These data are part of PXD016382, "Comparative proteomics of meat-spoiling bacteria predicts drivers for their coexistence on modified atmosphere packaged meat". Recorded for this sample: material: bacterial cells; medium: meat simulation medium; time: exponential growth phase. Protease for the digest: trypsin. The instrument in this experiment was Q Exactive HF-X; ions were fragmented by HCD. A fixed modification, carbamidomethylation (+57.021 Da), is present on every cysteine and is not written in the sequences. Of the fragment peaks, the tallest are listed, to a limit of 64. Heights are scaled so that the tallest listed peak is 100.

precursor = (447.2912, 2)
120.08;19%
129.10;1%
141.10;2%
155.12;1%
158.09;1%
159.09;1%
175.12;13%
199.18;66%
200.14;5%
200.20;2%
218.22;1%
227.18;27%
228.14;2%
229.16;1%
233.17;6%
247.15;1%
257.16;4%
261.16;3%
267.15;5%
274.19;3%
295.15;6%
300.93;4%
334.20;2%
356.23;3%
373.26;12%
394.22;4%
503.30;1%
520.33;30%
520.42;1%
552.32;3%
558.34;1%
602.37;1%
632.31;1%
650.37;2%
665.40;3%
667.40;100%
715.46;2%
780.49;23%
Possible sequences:
1. ILFFVVR, 0.99
Mods: none | Explained intensity: 90% | Backbone bonds with an ion: 6 of 6 | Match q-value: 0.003 | Precursor neutral mass: 892.568 Da | Order taken from the database: none
Annotation: immonium F (120.08); y1-NH3 (158.09); y1 (175.12); a2 (199.18); b2 (227.18); internal-LF-CO (233.17); internal-FV (247.15); y2-NH3 (257.16); internal-LF (261.16); internal-FF-CO (267.15); y2 (274.19); internal-FF (295.15); y5 2+ (334.20); y3 (373.26); internal-FFV (394.22); b4-H2O (503.30); y4 (520.33); y5-NH3 (650.37); y5 (667.40); y6 (780.49)